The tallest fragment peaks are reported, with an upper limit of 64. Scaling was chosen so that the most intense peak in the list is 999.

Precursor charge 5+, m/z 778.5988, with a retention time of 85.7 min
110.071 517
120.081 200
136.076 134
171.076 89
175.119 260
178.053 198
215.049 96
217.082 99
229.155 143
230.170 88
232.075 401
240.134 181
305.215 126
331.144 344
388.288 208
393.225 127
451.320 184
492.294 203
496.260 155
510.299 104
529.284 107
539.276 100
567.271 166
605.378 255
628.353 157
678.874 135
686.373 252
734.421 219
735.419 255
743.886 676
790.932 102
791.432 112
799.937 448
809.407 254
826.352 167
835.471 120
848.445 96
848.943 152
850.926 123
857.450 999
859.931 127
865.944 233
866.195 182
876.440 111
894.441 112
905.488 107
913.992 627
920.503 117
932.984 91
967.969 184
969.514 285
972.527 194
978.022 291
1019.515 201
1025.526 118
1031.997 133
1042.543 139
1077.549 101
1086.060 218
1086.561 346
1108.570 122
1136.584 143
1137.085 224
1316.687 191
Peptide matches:
  AC(+57.02)VVHGSDLK(+304.21)DMTSEQLDEILRDHTEIVFAR (confidence 99%)
PTMs: carbamidomethylation on C2 and a TMTpro tag on K10; Elemental formula: C160[13C]7H271N45[15N]2O55S2; Mass error: +2.7 ppm; Matched intensity: 76%; Bond coverage: 22 of 30; Taxon: Mus musculus; Observed mass: 3887.958 Da
Fragment matches:
110.071: H immonium
120.081: F immonium
175.119: y1
217.082: int SE
232.075: b2
305.215: whole tag
331.144: b3
393.225: y3
492.294: y4
496.260: b11^3+
539.276: a5
567.271: b5
605.378: y5
678.874: y11^2+
686.373: b10^2+
734.421: y6
735.419: y12^2+
743.886: b11^2+
790.932: y13-H2O^2+
791.432: y13-H2O^2+ isotope
799.937: y13^2+
809.407: b12^2+
826.352: b8
835.471: y7
848.445: y14-H2O^2+
848.943: y14-NH3^2+
850.926: b13-H2O^2+
857.450: y14^2+
859.931: b13^2+
894.441: b14-H2O^2+
913.992: y15^2+
967.969: b15^2+
969.514: y16-NH3^2+
972.527: y8
978.022: y16^2+
1031.997: b16^2+
1042.543: y17^2+
1077.549: y18-NH3^2+
1086.060: y18^2+
1086.561: y18^2+ isotope
1136.584: y19^2+
1137.085: y19^2+ isotope

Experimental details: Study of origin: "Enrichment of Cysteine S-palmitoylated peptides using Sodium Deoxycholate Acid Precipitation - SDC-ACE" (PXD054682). Species listed for the study: Acyrthosiphon pisum and Mus musculus. The protease here was trypsin. Which fragmentation method? HCD.